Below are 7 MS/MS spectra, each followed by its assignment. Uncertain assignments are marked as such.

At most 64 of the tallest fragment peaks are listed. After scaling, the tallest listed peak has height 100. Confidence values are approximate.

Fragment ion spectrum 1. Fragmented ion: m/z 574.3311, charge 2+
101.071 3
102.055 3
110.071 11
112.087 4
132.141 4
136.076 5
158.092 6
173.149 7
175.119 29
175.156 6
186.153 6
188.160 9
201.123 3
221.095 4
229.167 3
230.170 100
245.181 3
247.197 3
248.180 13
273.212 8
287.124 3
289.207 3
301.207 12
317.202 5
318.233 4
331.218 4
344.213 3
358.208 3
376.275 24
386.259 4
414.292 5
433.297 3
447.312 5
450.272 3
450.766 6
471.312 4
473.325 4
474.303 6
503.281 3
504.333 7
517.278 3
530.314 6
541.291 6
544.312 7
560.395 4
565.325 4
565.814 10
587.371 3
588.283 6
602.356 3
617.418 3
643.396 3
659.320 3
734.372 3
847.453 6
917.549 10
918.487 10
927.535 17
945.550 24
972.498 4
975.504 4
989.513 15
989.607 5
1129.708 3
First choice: unassigned
Precursor neutral mass: 1146.648 Da

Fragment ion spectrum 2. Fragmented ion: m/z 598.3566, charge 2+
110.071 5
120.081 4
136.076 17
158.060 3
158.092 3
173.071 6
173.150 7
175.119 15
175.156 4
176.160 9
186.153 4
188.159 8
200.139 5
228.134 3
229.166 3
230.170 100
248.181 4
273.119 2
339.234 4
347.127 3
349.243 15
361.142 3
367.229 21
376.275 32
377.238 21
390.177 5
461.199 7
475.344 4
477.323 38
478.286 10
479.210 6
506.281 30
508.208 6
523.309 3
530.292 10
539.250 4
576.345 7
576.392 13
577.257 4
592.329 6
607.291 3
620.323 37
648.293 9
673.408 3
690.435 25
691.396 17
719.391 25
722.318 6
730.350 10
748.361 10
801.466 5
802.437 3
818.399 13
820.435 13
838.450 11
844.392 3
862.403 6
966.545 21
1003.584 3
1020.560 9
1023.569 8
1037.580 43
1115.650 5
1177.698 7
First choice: [+229.1629]-FGDAVTK[+229.1629]
Reliability: tentative
Precursor neutral mass: 1194.699 Da
Explained peaks: 230.170 -> tag ion, 477.323 -> y2, 620.323 -> b4, 376.275 -> y1, 719.391 -> b5, 377.238 -> b1, 691.396 -> a5, 349.243 -> a1, 576.392 -> y3, 820.435 -> b6, 592.329 -> a4, 801.466 -> y6-H2O, 120.081 -> imm F

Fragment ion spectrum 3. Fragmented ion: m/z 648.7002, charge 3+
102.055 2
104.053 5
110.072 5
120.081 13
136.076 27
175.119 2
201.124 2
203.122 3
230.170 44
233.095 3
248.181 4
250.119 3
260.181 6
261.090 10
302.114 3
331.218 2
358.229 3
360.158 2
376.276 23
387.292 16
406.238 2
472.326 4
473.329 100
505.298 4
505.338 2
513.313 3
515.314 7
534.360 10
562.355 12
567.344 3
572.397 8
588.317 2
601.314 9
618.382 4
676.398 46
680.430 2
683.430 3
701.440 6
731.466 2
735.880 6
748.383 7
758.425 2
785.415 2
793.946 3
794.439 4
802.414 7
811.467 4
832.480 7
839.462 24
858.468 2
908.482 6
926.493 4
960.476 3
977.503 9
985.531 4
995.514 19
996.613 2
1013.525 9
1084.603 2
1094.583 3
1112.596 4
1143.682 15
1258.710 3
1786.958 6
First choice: no confident match
Precursor neutral mass: 1943.079 Da

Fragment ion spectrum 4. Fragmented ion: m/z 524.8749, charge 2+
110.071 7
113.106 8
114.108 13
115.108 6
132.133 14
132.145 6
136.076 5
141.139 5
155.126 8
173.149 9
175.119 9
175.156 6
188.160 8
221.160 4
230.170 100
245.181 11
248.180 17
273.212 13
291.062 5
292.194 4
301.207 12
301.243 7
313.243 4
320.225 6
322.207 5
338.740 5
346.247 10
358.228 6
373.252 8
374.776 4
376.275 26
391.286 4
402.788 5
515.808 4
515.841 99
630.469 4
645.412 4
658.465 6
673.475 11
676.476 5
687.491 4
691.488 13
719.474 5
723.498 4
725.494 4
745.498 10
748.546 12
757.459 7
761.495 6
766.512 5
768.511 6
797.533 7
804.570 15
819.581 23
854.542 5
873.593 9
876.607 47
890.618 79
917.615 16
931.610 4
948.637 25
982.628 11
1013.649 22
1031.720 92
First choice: no reliable match
Precursor neutral mass: 1047.735 Da

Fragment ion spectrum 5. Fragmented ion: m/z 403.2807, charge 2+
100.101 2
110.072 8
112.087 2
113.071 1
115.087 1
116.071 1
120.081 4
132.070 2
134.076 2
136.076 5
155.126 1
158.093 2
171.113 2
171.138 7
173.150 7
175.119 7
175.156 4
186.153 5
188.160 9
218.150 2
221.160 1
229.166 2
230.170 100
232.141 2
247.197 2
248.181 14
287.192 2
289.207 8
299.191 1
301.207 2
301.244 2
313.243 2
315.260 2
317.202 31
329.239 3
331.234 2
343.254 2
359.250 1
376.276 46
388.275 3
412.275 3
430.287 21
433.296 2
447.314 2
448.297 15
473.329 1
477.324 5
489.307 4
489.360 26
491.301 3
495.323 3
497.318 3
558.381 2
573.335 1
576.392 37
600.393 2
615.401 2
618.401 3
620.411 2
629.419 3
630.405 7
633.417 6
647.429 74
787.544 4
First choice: none found
Precursor neutral mass: 804.547 Da

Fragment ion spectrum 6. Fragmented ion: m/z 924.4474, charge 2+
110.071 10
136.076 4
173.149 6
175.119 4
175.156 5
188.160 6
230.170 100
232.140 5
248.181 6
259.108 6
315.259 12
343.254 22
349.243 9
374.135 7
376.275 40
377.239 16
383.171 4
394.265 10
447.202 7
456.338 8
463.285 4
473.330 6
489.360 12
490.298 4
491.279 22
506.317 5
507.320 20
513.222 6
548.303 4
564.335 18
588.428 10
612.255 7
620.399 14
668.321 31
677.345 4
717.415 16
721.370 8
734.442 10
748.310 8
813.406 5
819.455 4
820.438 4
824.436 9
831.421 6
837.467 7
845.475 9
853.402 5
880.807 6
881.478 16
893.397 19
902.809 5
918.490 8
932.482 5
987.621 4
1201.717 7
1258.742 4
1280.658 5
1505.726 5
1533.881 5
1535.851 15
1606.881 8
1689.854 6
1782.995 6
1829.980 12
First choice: no confident match
Precursor neutral mass: 1846.880 Da

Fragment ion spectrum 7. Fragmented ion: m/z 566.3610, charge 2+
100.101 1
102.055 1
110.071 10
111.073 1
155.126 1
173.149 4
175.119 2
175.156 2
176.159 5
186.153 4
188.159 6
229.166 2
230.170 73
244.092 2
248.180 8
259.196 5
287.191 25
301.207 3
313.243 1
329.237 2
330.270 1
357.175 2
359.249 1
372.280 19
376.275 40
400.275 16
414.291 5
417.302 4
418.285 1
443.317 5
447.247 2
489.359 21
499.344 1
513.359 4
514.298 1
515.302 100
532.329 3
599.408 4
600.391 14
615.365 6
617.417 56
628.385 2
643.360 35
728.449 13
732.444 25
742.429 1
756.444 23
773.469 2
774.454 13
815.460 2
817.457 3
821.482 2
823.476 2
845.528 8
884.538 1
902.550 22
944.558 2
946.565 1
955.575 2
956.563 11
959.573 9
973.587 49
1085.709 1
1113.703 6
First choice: [+229.1629]-GIGEGLK[+229.1629]
Reliability: speculative
Precursor neutral mass: 1130.707 Da
Explained peaks: 230.170 -> tag ion, 376.275 -> y1, 643.360 -> b5, 287.191 -> b1, 732.444 -> y5, 756.444 -> b6, 489.359 -> y2, 372.280 -> a2, 400.275 -> b2, 728.449 -> a6, 845.528 -> y6, 615.365 -> a5, 259.196 -> a1, 244.092 -> internal GEG, 357.175 -> internal IGEG, 359.249 -> y1-NH3, 102.055 -> imm E

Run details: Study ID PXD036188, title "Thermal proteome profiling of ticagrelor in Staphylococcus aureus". Species of origin: Staphylococcus aureus. The protein sample was treated with trypsin for digestion. Which instrument? Q Exactive.